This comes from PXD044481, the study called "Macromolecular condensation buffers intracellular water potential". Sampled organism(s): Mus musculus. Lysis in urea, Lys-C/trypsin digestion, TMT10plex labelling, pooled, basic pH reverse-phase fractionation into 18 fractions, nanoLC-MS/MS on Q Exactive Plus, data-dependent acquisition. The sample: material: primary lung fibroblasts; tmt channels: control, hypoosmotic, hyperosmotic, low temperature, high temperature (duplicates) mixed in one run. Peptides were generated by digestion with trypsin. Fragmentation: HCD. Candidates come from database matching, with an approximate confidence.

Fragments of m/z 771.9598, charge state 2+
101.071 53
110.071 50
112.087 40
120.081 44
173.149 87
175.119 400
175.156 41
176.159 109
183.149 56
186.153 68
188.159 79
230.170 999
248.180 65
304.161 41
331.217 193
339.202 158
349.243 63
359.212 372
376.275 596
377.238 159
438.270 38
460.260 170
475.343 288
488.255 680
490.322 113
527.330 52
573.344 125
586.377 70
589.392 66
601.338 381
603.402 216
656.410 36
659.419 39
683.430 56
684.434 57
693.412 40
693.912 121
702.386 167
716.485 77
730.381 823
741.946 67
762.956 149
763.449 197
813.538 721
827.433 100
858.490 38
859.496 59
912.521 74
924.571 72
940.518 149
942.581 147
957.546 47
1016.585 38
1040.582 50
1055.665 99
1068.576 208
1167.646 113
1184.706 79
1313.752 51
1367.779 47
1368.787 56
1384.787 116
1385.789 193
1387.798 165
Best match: [+229.1629]-EEIEPLQVK[+229.1629], probability 0.99
Chemical formula: C64[13C]8H121N13[15N]2O21 | Monoisotopic mass: 1541.9071 Da | Cleavages seen: 8 of 8 | Organism: Mus musculus | Precursor neutral mass: 1541.905 Da | Order taken from the database: none
Matched peaks: 101.071 [imm(Q)], 230.170 [tag ion], 331.217 [a(1)], 339.202 [int(PLQ)], 359.212 [b(1)], 376.275 [y(1)], 438.270 [int(PLQV)], 460.260 [a(2)], 475.343 [y(2)], 488.255 [b(2)], 573.344 [a(3)], 586.377 [y(3)-NH3], 601.338 [b(3)], 603.402 [y(3)], 702.386 [a(4)], 716.485 [y(4)], 730.381 [b(4)], 762.956 [prec-H2O++], 763.449 [prec-NH3++], 813.538 [y(5)], 827.433 [b(5)], 912.521 [a(6)], 924.571 [y(6)-H2O], 940.518 [b(6)], 942.581 [y(6)], 1040.582 [a(7)], 1055.665 [y(7)], 1068.576 [b(7)], 1167.646 [b(8)], 1184.706 [y(8)]